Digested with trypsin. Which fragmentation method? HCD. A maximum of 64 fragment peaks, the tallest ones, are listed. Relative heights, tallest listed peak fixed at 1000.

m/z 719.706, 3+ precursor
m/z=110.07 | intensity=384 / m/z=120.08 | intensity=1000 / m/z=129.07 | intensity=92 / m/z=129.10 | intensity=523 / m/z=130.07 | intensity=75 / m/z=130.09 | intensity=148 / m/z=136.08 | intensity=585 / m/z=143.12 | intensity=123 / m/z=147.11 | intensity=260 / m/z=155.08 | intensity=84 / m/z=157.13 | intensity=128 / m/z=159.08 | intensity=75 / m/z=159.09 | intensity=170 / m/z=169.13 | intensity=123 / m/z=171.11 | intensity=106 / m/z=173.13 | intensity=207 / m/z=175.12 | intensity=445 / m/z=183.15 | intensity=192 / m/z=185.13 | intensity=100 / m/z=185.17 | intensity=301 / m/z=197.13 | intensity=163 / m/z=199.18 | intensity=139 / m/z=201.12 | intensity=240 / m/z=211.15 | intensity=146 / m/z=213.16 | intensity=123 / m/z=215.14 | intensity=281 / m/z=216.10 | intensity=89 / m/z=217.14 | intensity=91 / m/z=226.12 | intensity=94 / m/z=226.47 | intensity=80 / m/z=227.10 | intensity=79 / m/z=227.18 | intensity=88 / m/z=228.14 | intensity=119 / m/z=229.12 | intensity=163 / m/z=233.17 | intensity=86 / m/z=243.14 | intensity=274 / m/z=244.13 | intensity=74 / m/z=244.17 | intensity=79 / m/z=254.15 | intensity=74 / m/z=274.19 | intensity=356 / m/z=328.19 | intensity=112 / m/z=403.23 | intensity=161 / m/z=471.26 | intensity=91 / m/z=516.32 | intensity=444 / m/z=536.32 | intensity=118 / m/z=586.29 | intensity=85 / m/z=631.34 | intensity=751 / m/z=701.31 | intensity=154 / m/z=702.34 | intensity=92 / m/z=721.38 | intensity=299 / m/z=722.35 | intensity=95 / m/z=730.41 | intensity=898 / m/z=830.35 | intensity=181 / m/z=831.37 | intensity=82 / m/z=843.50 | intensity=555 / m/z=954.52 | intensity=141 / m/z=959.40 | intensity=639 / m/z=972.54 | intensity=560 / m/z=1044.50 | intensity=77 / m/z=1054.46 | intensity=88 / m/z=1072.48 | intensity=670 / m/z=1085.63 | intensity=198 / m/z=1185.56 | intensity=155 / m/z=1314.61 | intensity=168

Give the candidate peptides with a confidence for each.
- KDQVDDEELLELVDLEVR: near certain, 99%

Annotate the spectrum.
175.12: y1; 185.17: int LV-CO; 199.18: int LL-CO; 201.12: int DL-CO; 213.16: int LV; 215.14: int EL-CO; 226.12: b2-H2O; 227.10: b2-NH3; 227.18: int LL; 228.14: int QV; 229.12: int DL; 243.14: int EL; 244.13: b2; 274.19: y2; 328.19: int LVD; 403.23: y3; 471.26: b4; 516.32: y4; 586.29: b5; 631.34: y5; 701.31: b6; 730.41: y6; 830.35: b7; 843.50: y7; 954.52: y8-H2O; 959.40: b8; 972.54: y8; 1072.48: b9; 1085.63: y9; 1185.56: b10; 1314.61: b11

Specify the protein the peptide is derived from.
Elongation factor Tu (CFC21_092695, A0A9R1LJ63), residues 199 to 216 (shared; other genes: 2).

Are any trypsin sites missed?
Yes, 1: after K1.

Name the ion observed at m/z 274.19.
The ion y2 accounts for m/z 274.19: the last 2 residues (VR), charge 1+.